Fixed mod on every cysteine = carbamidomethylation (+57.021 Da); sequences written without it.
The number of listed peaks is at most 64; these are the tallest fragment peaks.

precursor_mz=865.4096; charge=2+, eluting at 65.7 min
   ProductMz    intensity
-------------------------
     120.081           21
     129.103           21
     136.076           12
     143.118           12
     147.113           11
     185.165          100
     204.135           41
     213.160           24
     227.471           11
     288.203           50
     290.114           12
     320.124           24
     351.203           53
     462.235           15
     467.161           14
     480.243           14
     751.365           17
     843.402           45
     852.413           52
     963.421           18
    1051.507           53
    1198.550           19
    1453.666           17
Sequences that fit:
1. VIDGFM(+15.99)AQTGDVEFGK (99%)
Modified residues: oxidation on M6
Chemical formula: C76H116N18O26S
Mass error: +1.0 ppm
Bond coverage: 9 of 15
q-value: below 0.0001
Protein's organism: Paracoccus denitrificans
Precursor neutral mass: 1728.805 Da
Fragment matches: 147.113 = y1 +K, 204.135 = y2 +G, 351.203 = y3 +F, 480.243 = y4 +E, 751.365 = y7 +GDV, 852.413 = y8 +T, 1051.507 = y10 +AQ, 1198.550 = y11 +M(+15.99), 213.160 = b2 +VI, 129.103 = y1-H2O, 462.235 = y4-H2O, 1453.666 = y14-CH4SO, 185.165 = a2, 320.124 = int. DGF, 467.161 = int. DGFM(+15.99), 120.081 = imm(F)

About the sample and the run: Organism of origin: Paracoccus denitrificans PD1222. Sample conditions: strain: PD1222; material: cells; time: mid-exponential phase; extract: SDS lysate, tryptic peptides (SP3). Digestion: trypsin. Which instrument? Q Exactive.